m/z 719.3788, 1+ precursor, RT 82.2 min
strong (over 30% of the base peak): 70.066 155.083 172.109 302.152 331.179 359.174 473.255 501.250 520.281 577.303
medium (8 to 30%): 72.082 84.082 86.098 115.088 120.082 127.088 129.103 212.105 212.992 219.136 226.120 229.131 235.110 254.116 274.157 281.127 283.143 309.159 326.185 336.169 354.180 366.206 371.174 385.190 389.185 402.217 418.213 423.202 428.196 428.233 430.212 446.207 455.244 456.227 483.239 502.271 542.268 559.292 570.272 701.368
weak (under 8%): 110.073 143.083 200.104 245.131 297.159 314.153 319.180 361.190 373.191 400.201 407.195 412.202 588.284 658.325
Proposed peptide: AAGPGFSL
Estimated probability: 99%
Other possibilities: none
Theoretical neutral mass: 718.3650 Da | Explained intensity: 59% | Neutral mass: 718.372 Da | Order not shown by the fragments: none
Fragment matches:
  219.136 y2
  366.206 y3
  520.281 y5
  577.303 y6
  143.083 b2
  200.104 b3
  297.159 b4
  354.180 b5
  501.250 b6
  588.284 b7
  502.271 y5-H2O
  559.292 y6-H2O
  336.169 b5-H2O
  483.239 b6-H2O
  570.272 b7-H2O
  115.088 a2
  172.109 a3
  326.185 a5
  473.255 a6
  701.368 parent-H2O
  212.105 int GPG
  226.120 int AGP
  283.143 int AGPG
  302.152 int PGF
  359.174 int GPGF
  389.185 int PGFS
  70.066 imm P
  86.098 imm L/I
  120.082 imm F

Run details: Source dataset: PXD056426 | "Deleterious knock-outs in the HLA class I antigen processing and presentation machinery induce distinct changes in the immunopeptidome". Species of origin: Homo sapiens. Conditions of this sample: strain: HAP1; material: cultured cells; extract: HLA class I immunopeptides (W6/32 immunoprecipitation). These peptides were analyzed without prior protease digestion. Tandem mass spectra were obtained on Q Exactive HF by means of HCD fragmentation.